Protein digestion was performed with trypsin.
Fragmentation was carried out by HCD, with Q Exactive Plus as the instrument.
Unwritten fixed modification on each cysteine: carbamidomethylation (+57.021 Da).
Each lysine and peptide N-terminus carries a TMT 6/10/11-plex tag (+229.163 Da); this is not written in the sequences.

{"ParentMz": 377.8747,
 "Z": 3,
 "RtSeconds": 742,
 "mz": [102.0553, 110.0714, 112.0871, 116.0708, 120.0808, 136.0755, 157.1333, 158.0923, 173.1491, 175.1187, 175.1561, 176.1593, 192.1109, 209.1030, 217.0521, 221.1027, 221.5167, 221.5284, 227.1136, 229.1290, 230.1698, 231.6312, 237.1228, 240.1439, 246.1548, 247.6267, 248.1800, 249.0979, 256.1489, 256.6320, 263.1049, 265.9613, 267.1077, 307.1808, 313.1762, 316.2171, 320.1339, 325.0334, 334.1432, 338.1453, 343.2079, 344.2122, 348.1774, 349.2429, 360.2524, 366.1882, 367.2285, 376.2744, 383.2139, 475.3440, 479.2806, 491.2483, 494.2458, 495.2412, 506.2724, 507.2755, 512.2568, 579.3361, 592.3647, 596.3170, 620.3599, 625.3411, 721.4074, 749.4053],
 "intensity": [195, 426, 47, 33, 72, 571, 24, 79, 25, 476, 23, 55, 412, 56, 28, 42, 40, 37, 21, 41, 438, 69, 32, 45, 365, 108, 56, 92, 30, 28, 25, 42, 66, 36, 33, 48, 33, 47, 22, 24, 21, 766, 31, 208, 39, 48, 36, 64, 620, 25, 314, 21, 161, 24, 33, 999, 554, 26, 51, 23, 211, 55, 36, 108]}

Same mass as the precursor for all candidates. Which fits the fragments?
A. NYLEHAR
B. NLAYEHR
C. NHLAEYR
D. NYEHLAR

A = NYLEHAR. Matched b and y ions per candidate: 12 for A, 2 for B, 2 for C and 6 for D.

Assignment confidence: 99%
Explained peaks: y1 +R at 175.1187, y2 +A at 246.1548, y3 +H at 383.2139, y3²⁺ at 192.1109, y4 +E at 512.2568, y4²⁺ at 256.6320, y5 +L at 625.3411, y5²⁺ at 313.1762, b1 +N at 344.2122, b2 +Y at 507.2755, b3 +L at 620.3599, b4 +E at 749.4053, y1-NH3 at 158.0923, y2-NH3 at 229.1290, y3-NH3 at 366.1882, y4-H2O at 494.2458, y4-H2O²⁺ at 247.6267, a1 at 316.2171, a2 at 479.2806, a3 at 592.3647, a4 at 721.4074, int(HA) at 209.1030, int(EH-H2O) at 249.0979, int(EH) at 267.1077, int(EHA-H2O) at 320.1339, int(EHA) at 338.1453, immonium E at 102.0553, immonium H at 110.0714, immonium R-NH3 at 112.0871, immonium Y at 136.0755, cleaved tag at 230.1698